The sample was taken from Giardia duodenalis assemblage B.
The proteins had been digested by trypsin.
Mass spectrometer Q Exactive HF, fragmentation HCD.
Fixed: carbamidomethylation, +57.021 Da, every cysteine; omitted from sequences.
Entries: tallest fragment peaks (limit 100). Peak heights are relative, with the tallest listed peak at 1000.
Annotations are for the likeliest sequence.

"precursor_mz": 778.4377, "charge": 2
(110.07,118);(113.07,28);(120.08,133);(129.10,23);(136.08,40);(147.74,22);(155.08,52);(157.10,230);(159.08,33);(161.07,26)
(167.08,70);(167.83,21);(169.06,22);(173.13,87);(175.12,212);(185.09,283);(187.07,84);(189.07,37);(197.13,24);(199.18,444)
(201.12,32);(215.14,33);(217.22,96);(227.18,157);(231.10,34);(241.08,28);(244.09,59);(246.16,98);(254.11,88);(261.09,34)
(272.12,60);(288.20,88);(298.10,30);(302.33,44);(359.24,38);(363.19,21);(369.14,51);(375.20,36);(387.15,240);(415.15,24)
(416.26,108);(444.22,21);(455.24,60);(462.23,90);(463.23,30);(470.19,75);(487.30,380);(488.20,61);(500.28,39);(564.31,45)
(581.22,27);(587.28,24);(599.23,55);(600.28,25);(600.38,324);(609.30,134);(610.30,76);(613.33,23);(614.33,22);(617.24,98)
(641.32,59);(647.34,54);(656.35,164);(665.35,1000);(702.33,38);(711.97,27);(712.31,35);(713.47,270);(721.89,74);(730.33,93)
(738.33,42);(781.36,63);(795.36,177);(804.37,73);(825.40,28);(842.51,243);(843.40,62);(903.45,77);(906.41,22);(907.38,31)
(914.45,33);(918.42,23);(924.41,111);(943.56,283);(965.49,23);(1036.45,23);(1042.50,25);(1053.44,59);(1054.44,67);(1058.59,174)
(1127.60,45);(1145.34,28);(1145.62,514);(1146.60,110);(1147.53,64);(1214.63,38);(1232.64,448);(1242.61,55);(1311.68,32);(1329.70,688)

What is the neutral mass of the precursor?
Computed: 1554.861 Da. Method: (m/z − 1.00728) × 2.

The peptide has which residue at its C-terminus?
R = arginine.

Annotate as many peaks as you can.
157.10 = int. PS-CO | 167.08 = int. PS-H2O | 175.12 = y1 | 185.09 = int. PS | 199.18 = a2 | 227.18 = b2 | 231.10 = int. TE | 254.11 = int. PSS-H2O | 272.12 = int. PSS | 288.20 = y2 | 387.15 = int. PSSD | 416.26 = y3 | 487.30 = y4 | 488.20 = int. PSSDT | 564.31 = y10-H2O^2 | 600.38 = y5 | 617.24 = int. PSSDTE | 656.35 = y12-H2O^2 | 665.35 = y12^2 | 713.47 = y6 | 721.89 = y13^2 | 825.40 = b8-H2O | 842.51 = y7 | 843.40 = b8 | 943.56 = y8 | 1058.59 = y9 | 1127.60 = y10-H2O | 1145.62 = y10 | 1214.63 = y11-H2O | 1232.64 = y11 | 1311.68 = y12-H2O | 1329.70 = y12

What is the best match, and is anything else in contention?
ILPSSDTELLAQLR, 99%
Apparently also in the isolation window: AFVHWYVGEGMEEGEFSEAR [z=3] - 246.16 = y2 | 375.20 = y3 | 455.24 = b4 | 462.23 = y4 | 609.30 = y5 | 641.32 = b5 | 795.36 = y7 | 903.45 = b7 | 924.41 = y8 | 1053.44 = y9